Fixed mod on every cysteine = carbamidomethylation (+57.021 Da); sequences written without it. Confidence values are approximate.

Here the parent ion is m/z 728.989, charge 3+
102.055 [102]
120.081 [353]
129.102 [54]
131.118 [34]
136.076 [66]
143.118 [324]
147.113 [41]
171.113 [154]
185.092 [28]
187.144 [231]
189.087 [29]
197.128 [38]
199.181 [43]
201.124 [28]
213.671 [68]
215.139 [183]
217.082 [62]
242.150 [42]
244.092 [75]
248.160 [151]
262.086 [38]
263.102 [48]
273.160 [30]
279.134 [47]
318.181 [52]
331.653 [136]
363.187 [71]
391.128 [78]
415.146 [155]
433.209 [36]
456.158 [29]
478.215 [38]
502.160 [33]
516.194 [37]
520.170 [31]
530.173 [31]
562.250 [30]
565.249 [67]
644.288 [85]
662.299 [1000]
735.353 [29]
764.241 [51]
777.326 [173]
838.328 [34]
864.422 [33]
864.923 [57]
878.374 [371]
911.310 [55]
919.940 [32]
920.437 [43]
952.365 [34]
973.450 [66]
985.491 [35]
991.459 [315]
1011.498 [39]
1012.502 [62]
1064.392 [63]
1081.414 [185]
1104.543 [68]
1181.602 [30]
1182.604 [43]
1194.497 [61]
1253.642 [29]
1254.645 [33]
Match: GLFDEEM[Oxidation]NEILTDPSDDTK, 99%
Monoisotopic mass: 2183.9416 Da
Matched intensity: 83%
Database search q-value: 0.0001
Source protein: Plectin (Plec, Q9QXS1)
Location: 4214-4232
Species: Mus musculus
Stretches of unproven order: G1-L2, E6-M7
Fragment assignments:
102.055 [102] = Imm-E
120.081 [353] = Imm-F
129.102 [54] = y1-H2O
131.118 [34] = n/a
136.076 [66] = n/a
143.118 [324] = a2
147.113 [41] = y1
171.113 [154] = b2
185.092 [28] = PS internal
187.144 [231] = LT-CO internal
189.087 [29] = TD-CO internal
197.128 [38] = LT-H2O internal
199.181 [43] = n/a
201.124 [28] = n/a
213.671 [68] = n/a
215.139 [183] = LT internal
217.082 [62] = TD internal
242.150 [42] = n/a
244.092 [75] = NE internal
248.160 [151] = y2
262.086 [38] = M[Oxidation]N internal
263.102 [48] = FD internal
273.160 [30] = n/a
279.134 [47] = n/a
318.181 [52] = b3
331.653 [136] = y6^2
363.187 [71] = y3
391.128 [78] = EM[Oxidation]N internal
415.146 [155] = DPSD internal
433.209 [36] = b4
456.158 [29] = n/a
478.215 [38] = y4
502.160 [33] = n/a
516.194 [37] = PSDDT internal
520.170 [31] = EEM[Oxidation]N internal
530.173 [31] = n/a
562.250 [30] = b5
565.249 [67] = y5
644.288 [85] = y6-H2O
662.299 [1000] = y6
735.353 [29] = n/a
764.241 [51] = n/a
777.326 [173] = y7
838.328 [34] = b7
864.422 [33] = n/a
864.923 [57] = n/a
878.374 [371] = y8
911.310 [55] = n/a
919.940 [32] = n/a
920.437 [43] = n/a
952.365 [34] = b8
973.450 [66] = y9-H2O
985.491 [35] = n/a
991.459 [315] = y9
1011.498 [39] = n/a
1012.502 [62] = n/a
1064.392 [63] = b9-NH3
1081.414 [185] = b9
1104.543 [68] = y10
1181.602 [30] = n/a
1182.604 [43] = n/a
1194.497 [61] = b10
1253.642 [29] = n/a
1254.645 [33] = n/a

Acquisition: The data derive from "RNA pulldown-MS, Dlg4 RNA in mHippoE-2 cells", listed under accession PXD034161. Organism: Mus musculus. Proteins were proteolysed with trypsin. Mass spectrometer: Q Exactive HF.